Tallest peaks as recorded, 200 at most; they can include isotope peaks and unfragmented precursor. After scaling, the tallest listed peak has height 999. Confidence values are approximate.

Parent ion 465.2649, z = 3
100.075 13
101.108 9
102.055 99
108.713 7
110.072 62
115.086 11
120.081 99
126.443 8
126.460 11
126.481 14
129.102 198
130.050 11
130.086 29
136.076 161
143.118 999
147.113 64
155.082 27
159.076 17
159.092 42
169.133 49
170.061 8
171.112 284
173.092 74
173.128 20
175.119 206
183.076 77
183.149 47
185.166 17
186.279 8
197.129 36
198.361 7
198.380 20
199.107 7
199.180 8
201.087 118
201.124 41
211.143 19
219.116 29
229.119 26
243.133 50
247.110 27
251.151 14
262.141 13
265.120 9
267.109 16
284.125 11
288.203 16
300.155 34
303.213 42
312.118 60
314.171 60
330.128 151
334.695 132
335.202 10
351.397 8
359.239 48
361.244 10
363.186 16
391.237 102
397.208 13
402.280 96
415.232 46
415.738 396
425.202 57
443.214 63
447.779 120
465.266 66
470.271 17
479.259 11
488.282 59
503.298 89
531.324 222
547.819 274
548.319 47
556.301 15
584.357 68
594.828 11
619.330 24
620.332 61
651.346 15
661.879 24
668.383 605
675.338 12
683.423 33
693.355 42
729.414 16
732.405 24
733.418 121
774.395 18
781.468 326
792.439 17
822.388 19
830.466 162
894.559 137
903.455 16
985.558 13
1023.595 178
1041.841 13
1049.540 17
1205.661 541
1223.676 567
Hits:
1) AVEAELLHEVKR (prob. 99%)
Modifications: none | Elemental formula: C61H104N18O19 | Calculated monoisotopic mass: 1392.7725 Da | Precursor mass error: +0.3 ppm | Share of listed intensity explained: 71% | Cleavages seen: 11 of 11 | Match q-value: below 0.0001 | Protein: Uncharacterized protein (SMACR_06292, A0A8S8ZWH9) | Location: 681-692 | Taxon: Sordaria macrospora | Neutral mass: 1392.773 Da | Order not shown by the fragments: none
Annotation:
a2: 143.118
y5: 668.383
y10: 1223.676
y10-18: 1205.661
y6: 781.468
b2: 171.112
y9^2: 547.819
y4: 531.324
y1: 175.119
y8: 1023.595
EAE internal: 330.128
y7: 894.559
y5^2: 334.695
y7^2: 447.779
EA internal: 201.087
y6^2: 391.237
immonium E: 102.055
y3: 402.280
y8-18^2: 503.298
EA-18 internal: 183.076
EA-28 internal: 173.092
parent^3: 465.266
EAEL internal: 443.214
immonium H: 110.072
AEL internal: 314.171
EAE-18 internal: 312.118
EL internal: 243.133
y9^2 13C: 548.319
y2: 303.213
VE-28 internal: 201.124
b3: 300.155
VE internal: 229.119
y11^2: 661.879
HE internal: 267.109
LH internal: 251.151
LHEV internal: 479.259
immonium K: 101.108

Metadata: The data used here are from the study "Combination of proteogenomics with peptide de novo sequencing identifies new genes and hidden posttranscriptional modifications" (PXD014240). Derived from Sordaria macrospora. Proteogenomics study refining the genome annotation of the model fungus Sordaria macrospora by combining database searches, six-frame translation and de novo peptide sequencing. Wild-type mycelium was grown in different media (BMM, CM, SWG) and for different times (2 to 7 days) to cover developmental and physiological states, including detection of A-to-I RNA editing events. The sample: strain: R19027 (wild type); genotype: wild type; genome: PRJNA391581; material: mycelium; time: 7 days; medium: BMM liquid medium; method: trypsin digestion, pH 8. Cleavage enzyme: trypsin.